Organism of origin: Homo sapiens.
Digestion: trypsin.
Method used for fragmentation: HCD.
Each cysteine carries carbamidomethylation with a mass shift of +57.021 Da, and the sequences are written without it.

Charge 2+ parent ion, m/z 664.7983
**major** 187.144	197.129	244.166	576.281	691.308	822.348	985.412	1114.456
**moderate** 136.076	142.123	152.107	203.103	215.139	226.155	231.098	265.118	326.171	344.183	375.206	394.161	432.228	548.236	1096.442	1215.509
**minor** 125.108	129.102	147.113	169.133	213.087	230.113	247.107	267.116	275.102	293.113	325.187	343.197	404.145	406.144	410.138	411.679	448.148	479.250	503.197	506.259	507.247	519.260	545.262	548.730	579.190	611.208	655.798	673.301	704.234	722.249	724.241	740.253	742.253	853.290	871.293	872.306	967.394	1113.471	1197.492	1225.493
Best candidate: LTQ(deam)YMDGSGMPK, 0.99
Molecular formula: C56H89N13O20S2
Share of listed intensity explained: 84%
Bond coverage: 11 of 11
Taxon: Homo sapiens
Neutral mass: 1327.582 Da
Residues whose order the peaks leave open: none
Ions assigned: 129.102 -> y1-H2O; 136.076 -> imm. Y; 147.113 -> y1; 187.144 -> a2; 197.129 -> b2-H2O; 203.103 -> internal-TQ(deam)-CO; 213.087 -> internal-TQ(deam)-H2O; 215.139 -> b2; 226.155 -> y2-H2O; 231.098 -> internal-TQ(deam); 244.166 -> y2; 265.118 -> internal-Q(deam)Y-CO; 293.113 -> internal-Q(deam)Y; 326.171 -> b3-H2O; 344.183 -> b3; 375.206 -> y3; 394.161 -> internal-TQ(deam)Y; 410.138 -> internal-YMD; 411.679 -> y8++; 432.228 -> y4; 479.250 -> a4; 507.247 -> b4; 519.260 -> y5; 548.730 -> y10-H2O++; 576.281 -> y6; 655.798 -> p-H2O++; 673.301 -> y7-H2O; 691.308 -> y7; 822.348 -> y8; 967.394 -> y9-H2O; 985.412 -> y9; 1096.442 -> y10-H2O; 1114.456 -> y10; 1197.492 -> y11-H2O; 1215.509 -> y11